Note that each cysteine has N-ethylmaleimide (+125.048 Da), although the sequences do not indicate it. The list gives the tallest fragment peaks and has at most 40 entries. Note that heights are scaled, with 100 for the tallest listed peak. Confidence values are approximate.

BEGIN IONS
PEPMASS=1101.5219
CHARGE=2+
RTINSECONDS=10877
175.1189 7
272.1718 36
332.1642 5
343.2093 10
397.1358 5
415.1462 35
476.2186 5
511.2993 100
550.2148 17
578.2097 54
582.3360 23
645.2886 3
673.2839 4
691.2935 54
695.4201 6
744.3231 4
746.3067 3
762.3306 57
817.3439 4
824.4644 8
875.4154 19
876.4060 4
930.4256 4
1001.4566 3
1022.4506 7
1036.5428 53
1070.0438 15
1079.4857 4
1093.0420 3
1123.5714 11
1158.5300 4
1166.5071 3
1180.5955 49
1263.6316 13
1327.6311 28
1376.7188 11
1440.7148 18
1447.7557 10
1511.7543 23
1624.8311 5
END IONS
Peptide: [Gln->pyro-Glu]-QSTDYLALM[Oxidation]GSPDELAPAAPR - 99%
Mods: cyclisation to pyroglutamate on the N-terminus and oxidation on M9 | Calculated mass: 2201.0310 Da | Precursor mass error: -0.8 ppm | Share of listed intensity explained: 93% | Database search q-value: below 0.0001 | Neutral mass: 2201.029 Da
Identified fragments: 175.1189 is y_1, 272.1718 is y_2, 332.1642 is int(ALM[Oxidation]), 343.2093 is y_3, 397.1358 is b_4-H2O, 415.1462 is b_4, 511.2993 is y_5, 550.2148 is a_5, 578.2097 is b_5, 582.3360 is y_6, 673.2839 is b_6-H2O, 691.2935 is b_6, 695.4201 is y_7, 744.3231 is b_7-H2O, 762.3306 is b_7, 824.4644 is y_8, 875.4154 is b_8, 1022.4506 is b_9, 1036.5428 is y_10, 1123.5714 is y_11, 1166.5071 is b_11, 1180.5955 is y_12, 1263.6316 is y_13-CH4SO, 1327.6311 is y_13, 1376.7188 is y_14-CH4SO, 1440.7148 is y_14, 1447.7557 is y_15-CH4SO, 1511.7543 is y_15, 1624.8311 is y_16

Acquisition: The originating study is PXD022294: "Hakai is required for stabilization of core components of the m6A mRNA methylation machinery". The sample originates from Drosophila melanogaster. Conditions of this sample: strain: S2R+; material: cells; genotype: control knockdown (lacZ dsRNA). Proteolysis was carried out with trypsin. Acquisition: HCD on Q Exactive Plus.